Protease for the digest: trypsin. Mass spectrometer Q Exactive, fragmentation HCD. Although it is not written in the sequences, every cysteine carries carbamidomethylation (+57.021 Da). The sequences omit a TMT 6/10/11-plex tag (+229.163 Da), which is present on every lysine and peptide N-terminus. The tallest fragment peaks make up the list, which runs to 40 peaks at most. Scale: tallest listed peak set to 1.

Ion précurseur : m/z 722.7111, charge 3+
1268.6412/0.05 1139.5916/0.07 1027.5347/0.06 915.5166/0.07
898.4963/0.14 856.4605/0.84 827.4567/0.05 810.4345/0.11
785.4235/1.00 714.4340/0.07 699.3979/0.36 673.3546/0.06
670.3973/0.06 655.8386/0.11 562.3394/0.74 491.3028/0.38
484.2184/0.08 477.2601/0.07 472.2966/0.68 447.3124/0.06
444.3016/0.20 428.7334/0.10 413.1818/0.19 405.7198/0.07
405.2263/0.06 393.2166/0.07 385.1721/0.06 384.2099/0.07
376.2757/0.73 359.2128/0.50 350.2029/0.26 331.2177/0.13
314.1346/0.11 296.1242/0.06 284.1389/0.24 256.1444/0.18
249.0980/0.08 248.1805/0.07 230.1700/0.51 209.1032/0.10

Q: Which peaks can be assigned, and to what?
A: 376.2757: y1 +K | 491.3028: y2 +D | 562.3394: y3 +A | 699.3979: y4 +H | 350.2029: y4 2+ | 827.4567: y5 +Q | 898.4963: y6 +A | 1027.5347: y7 +E | 655.8386: y9 2+ +PW | 359.2128: b1 +E | 472.2966: b2 +I | 670.3973: b4 +PT | 785.4235: b5 +D | 856.4605: b6 +A | 1139.5916: b8 +PW | 1268.6412: b9 +E | 810.4345: y5-NH3 | 405.2263: y5-H2O 2+ | 405.7198: y5-NH3 2+ | 331.2177: a1 | 444.3016: a2 | 209.1032: int. HA | 256.1444: int. PW-CO | 284.1389: int. PW | 296.1242: int. PTD-H2O | 314.1346: int. PTD | 385.1721: int. PTDA | 413.1818: int. PWE | 484.2184: int. APWE | 230.1700: cleaved tag

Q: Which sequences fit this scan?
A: EIPTDAPWEAQHADK (0.99)